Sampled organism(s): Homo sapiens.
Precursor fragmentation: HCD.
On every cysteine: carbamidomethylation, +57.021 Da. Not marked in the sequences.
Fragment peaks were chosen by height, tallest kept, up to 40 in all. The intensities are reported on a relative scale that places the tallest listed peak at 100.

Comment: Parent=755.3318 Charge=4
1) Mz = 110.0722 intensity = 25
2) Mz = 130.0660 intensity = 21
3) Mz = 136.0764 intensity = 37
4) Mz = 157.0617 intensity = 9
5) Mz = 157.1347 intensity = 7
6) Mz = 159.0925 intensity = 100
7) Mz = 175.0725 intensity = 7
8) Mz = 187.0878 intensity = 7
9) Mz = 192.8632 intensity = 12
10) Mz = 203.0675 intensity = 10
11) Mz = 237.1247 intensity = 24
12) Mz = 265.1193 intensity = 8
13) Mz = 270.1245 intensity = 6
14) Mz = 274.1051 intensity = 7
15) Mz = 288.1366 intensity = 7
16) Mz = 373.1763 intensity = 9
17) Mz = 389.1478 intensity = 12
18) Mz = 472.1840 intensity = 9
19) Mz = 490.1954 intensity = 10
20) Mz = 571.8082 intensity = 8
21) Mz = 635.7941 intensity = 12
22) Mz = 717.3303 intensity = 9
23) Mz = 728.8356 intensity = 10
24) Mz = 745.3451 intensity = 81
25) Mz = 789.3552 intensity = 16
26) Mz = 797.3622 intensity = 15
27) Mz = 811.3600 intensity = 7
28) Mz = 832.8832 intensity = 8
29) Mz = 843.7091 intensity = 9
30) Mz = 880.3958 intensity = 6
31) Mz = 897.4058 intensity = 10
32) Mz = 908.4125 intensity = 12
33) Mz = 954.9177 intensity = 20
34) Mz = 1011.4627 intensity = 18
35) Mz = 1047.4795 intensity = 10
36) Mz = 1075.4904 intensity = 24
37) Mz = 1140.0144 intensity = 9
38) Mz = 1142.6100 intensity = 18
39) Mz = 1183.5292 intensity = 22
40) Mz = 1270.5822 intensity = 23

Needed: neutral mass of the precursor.
Neutral mass: 3017.298 Da; formula: (m/z − 1.00728) × 4.

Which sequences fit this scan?
* SDWTYSEGALDEAHWPQHYPACGGQR (99%)

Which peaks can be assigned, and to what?
- y7, 745.3451
- y7++, 373.1763
- y8, 908.4125
- y11, 1270.5822
- y11++, 635.7941
- y12++, 728.8356
- y13++, 797.3622
- y14++, 832.8832
- y15++, 897.4058
- y16++, 954.9177
- y17++, 1011.4627
- y19++, 1075.4904
- y19+++, 717.3303
- y20++, 1140.0144
- y21++, 1183.5292
- y21+++, 789.3552
- y22+++, 843.7091
- b2, 203.0675
- b3, 389.1478
- b4, 490.1954
- b4-H2O, 472.1840
- a2, 175.0725
- int(TY-CO), 237.1247
- int(TY), 265.1193
- int(WT-H2O), 270.1245
- int(SEG), 274.1051
- int(WT), 288.1366
- immonium H, 110.0722
- immonium Y, 136.0764
- immonium W, 159.0925

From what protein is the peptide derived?
Carbonic anhydrase 6 (CA6, P23280), residues 21 to 46.

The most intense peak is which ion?
m/z 159.0925 is due to immonium W, that is, the immonium ion of tryptophan.

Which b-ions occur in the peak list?
b2, b3 and b4.

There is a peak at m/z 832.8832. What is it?
The peak at m/z 832.8832 is the ion y14++, which here means the last 14 residues (AHWPQHYPACGGQR), charge 2+.